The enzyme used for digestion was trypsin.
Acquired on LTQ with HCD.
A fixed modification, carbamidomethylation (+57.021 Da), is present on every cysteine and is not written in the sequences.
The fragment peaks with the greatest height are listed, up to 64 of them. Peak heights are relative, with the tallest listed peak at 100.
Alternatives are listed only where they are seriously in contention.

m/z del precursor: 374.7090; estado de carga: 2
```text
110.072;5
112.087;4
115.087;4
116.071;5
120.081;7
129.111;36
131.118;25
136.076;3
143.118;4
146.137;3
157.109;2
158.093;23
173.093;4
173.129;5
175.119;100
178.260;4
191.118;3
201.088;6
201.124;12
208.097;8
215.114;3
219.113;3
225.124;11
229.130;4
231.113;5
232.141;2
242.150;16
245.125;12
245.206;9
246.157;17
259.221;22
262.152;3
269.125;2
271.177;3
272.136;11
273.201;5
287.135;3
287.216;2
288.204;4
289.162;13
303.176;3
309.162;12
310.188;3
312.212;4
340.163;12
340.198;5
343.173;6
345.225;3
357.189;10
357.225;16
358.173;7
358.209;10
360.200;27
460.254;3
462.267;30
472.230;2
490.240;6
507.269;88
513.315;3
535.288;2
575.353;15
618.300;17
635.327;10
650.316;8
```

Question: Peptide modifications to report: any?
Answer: No modifications to list.

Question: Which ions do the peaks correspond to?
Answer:
m/z 175.119: y1 +R
m/z 232.141: y2 +G
m/z 289.162: y3 +G
m/z 360.200: y4 +A
m/z 507.269: y5 +F
m/z 635.327: y6 +Q
m/z 242.150: b2 +LQ
m/z 460.254: b4 +FA
m/z 157.109: y1-H2O
m/z 158.093: y1-NH3
m/z 215.114: y2-NH3
m/z 272.136: y3-NH3
m/z 343.173: y4-NH3
m/z 490.240: y5-NH3
m/z 618.300: y6-NH3
m/z 225.124: b2-NH3
m/z 191.118: int FA-CO
m/z 219.113: int FA
m/z 112.087: imm(R-NH3)
m/z 120.081: imm(F)

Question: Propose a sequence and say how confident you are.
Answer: LQFAGGR
Match confidence: 99%

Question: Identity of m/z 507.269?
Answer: Peak m/z 507.269 -> y5: the last 5 residues (FAGGR), charge 1+.

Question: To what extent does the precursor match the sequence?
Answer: Theory gives m/z 374.7087; the error is then +0.9 ppm.

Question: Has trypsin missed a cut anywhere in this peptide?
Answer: None were missed.